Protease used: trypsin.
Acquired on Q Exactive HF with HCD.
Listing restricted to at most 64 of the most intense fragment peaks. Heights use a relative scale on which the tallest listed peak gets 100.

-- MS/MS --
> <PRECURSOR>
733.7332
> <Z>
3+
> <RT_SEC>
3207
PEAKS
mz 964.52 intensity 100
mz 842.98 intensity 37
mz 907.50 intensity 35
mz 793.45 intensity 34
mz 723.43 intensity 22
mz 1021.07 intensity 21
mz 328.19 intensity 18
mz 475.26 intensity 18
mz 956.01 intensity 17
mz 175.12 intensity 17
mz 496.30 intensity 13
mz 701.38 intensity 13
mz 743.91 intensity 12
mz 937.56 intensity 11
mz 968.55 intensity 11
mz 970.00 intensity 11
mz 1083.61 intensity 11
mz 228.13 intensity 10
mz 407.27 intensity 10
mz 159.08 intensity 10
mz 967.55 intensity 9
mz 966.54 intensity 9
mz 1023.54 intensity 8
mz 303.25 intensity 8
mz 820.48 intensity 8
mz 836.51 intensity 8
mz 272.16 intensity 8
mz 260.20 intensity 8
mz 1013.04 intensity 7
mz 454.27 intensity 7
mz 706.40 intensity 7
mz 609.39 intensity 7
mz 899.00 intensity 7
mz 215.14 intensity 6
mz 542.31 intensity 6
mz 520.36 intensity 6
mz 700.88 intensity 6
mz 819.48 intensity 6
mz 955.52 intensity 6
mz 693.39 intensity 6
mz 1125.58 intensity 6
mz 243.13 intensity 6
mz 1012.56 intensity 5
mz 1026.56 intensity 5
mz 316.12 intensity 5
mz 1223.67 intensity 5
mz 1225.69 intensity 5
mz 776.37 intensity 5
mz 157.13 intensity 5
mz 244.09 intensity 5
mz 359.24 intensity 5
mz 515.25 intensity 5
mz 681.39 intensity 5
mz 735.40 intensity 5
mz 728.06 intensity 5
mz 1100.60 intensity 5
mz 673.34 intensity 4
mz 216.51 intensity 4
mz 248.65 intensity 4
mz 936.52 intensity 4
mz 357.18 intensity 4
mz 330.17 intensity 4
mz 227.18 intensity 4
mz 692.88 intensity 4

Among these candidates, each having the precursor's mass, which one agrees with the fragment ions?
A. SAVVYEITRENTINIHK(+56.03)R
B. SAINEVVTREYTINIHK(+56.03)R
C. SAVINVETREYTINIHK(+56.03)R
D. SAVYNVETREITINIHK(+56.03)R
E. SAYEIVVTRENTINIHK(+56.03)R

Final answer: B, SAINEVVTREYTINIHK(+56.03)R.

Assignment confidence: probable, 90%
Marked peaks:
- y_1, 175.12
- y_2, 359.24
- y_3, 496.30
- y_3(2+), 248.65
- y_4, 609.39
- y_5, 723.43
- y_6, 836.51
- y_7, 937.56
- y_10(2+), 693.39
- y_11(2+), 743.91
- y_12(2+), 793.45
- y_13(2+), 842.98
- y_14(2+), 907.50
- y_15(2+), 964.52
- y_16(2+), 1021.07
- b_2, 159.08
- b_3, 272.16
- b_5, 515.25
- b_17(2+), 1013.04
- y_5-17, 706.40
- y_6-17, 819.48
- y_8-17, 1083.61
- y_11-17(2+), 735.40
- y_14-17(2+), 899.00
- y_15-18(2+), 955.52
- y_15-17(2+), 956.01
- y_16-17(2+), 1012.56
- b_12-18(2+), 673.34
- p-17(3+), 728.06
- internal-TI, 215.14
- internal-IN, 228.13
- internal-NE, 244.09
- internal-EVV, 328.19
- internal-INE, 357.18